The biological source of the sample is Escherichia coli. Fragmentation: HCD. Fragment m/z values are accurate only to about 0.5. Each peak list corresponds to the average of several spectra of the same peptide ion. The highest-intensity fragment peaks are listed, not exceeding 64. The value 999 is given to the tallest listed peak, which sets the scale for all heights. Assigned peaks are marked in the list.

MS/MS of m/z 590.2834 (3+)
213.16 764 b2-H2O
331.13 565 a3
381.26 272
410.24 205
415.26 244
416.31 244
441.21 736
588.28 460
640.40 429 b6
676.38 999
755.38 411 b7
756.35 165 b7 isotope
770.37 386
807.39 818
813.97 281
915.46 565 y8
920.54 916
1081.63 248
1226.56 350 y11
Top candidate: VMQALPDVEQAVTHAC[Carbamidomethyl] (0.90)
Modified residues: carbamidomethylation on C16; Formula: C74H121N21O25S2; Theoretical neutral mass: 1767.8284 Da; Backbone bonds with an ion: 4 of 15; Protein match: Enterobactin synthase component F (entF, P11454); Position in protein: 875-890; Taxon: Escherichia coli; Order not fixed by the main ion series: V1-L5, E9-C16